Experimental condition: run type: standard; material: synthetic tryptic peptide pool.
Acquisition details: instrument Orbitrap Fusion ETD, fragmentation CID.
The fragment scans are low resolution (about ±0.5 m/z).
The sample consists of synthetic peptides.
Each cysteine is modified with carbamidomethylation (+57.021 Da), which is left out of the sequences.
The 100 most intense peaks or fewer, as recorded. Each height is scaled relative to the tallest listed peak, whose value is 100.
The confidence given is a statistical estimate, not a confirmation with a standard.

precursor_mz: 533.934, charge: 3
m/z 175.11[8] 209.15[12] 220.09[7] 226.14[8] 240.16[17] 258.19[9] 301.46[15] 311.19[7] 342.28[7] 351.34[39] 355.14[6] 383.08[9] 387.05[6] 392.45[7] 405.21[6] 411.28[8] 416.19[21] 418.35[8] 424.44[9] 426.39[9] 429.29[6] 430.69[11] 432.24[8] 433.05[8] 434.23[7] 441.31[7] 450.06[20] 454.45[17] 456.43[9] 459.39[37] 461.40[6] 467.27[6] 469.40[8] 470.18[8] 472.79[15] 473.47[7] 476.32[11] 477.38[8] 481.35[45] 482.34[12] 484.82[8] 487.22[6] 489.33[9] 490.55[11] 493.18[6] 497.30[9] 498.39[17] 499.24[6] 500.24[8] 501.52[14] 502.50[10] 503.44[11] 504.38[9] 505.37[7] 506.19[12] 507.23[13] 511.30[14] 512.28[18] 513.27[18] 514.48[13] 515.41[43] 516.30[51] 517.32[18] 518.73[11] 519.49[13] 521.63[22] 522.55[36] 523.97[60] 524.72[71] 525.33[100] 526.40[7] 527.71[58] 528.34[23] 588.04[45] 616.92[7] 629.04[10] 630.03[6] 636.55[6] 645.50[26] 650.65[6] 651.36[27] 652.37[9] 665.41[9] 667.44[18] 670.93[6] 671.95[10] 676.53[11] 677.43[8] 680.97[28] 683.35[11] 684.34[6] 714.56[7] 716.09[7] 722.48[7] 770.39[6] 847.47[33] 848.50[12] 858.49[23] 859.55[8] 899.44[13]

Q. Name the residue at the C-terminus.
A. Arginine [R].

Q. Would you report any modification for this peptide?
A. Yes, it is modified: cyclisation to pyroglutamate on the N-terminus.

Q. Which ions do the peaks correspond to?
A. y1+ (175.11); b2+ (240.16); b3+ (311.19); y6++ (351.34); y3+ (418.35); y8++ (459.39); y4-H2O+ or y13+++ (497.30); y4+ (515.41); y9++ (523.97); y10++ (588.04); y11++ (645.50); y12++ (680.97); b6+ (683.35); b7+ (770.39); b8+ (899.44)

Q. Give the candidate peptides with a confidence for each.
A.
  [Gln->pyro-Glu]-QQADKESEVSPSRR, 0.99

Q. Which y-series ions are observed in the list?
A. y1, y3, y4, y6, y8, y9, y10, y11 and y12.

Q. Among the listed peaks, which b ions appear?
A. b2, b3, b6, b7 and b8.